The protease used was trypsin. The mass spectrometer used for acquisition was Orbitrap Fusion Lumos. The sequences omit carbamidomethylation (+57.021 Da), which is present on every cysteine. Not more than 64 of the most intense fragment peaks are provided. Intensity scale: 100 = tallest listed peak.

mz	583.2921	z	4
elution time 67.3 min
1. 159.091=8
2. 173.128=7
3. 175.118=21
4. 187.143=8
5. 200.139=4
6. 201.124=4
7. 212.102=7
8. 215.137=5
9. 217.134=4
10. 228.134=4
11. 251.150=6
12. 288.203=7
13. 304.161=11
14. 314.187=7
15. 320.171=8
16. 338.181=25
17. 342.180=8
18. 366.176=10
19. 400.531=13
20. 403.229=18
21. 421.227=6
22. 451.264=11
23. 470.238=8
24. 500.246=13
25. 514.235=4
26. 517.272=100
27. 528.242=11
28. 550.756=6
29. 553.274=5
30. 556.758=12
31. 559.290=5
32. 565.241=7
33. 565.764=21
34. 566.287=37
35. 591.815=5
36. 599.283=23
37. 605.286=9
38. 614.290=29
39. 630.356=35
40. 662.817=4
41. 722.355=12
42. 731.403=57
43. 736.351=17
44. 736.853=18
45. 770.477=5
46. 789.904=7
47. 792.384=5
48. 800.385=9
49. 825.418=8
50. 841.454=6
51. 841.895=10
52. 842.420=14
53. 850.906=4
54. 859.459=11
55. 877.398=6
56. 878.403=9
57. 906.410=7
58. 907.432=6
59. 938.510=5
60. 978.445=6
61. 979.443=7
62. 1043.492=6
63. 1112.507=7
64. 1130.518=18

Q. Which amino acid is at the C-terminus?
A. Arginine, symbol R.

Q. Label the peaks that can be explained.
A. 173.128 a2; 175.118 y1; 187.143 int. TI-CO; 200.139 int. IN-CO; 201.124 b2; 215.137 int. TI; 217.134 b4-H2O++; 228.134 int. IN; 251.150 int. LH; 304.161 y2; 320.171 b3-H2O; 338.181 b3; 342.180 int. PPF; 366.176 int. HLD; 403.229 y3; 421.227 y7-H2O++; 451.264 b4; 470.238 int. PPFQ; 500.246 y4-NH3; 517.272 y4; 556.758 b10-H2O++; 565.764 b10++; 566.287 b5; 591.815 y10-H2O++; 605.286 b11-H2O++; 614.290 b11++; 630.356 y5; 662.817 b12++; 731.403 y6; 736.351 b13++; 736.853 b13++ M+1; 792.384 b7; 800.385 b14++; 841.454 y7-H2O; 841.895 b15-H2O++; 850.906 b15++; 859.459 y7; 1043.492 b9; 1112.507 b10-H2O; 1130.518 b10

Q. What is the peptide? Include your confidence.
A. SLHLDPENHSPPFQTINVER [secure]

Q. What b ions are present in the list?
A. b2, b3, b4, b5, b7, b9, b10, b11, b12, b13, b14 and b15.